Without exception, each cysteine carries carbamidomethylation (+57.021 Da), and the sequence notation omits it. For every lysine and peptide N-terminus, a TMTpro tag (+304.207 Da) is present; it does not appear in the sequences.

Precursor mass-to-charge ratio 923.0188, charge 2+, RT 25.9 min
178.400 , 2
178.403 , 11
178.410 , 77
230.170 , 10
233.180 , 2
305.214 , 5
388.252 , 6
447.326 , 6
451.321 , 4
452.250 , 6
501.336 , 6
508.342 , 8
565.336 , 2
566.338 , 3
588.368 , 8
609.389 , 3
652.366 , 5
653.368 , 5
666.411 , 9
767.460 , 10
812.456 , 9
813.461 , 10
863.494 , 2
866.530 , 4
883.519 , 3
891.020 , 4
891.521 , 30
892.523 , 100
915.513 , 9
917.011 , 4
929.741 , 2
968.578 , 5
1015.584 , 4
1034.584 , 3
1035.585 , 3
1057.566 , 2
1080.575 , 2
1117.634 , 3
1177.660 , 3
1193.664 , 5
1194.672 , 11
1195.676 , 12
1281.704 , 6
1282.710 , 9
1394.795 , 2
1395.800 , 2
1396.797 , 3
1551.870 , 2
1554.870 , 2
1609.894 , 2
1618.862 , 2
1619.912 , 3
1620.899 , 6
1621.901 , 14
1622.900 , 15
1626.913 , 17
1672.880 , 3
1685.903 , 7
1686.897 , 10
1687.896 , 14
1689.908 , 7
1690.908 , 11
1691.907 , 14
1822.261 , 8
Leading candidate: M(ox)ISPETVTGTGK, good
Theoretical neutral mass: 1844.0210 Da | Mass error: +1.1 ppm | Cleavages seen: 9 of 11 | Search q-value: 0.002 | Protein: Microtubule-associated protein 4 (MAP4, P27816) | Residues: 622-633 | Protein's organism: Homo sapiens | Observed mass: 1844.023 Da | Order taken from the database: P4-T6
Peak identities:
mz,ion
767.460,y5
666.411,y4
915.513,b6-CH4SO
508.342,y2
588.368,b3-CH4SO
501.336,b2-CH4SO
452.250,b1
305.214,tag ion
652.366,b3
1193.664,y9
891.020,precursor-CH4SO^2
451.321,y1
866.530,y6
609.389,y3
565.336,b2

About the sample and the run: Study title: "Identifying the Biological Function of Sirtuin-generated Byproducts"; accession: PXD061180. Organism(s): Homo sapiens. Experimental condition: strain: HCT116; material: cell lysate; extract: soluble fraction after 48-58 °C heat gradient; multiplexed treatments: water control, O-acetyl-ADP-ribose, ADP-ribose, nicotinamide, NAD, AMP (1 mM each). Peptides were generated by digestion with trypsin. Setup: Orbitrap Fusion Lumos, HCD.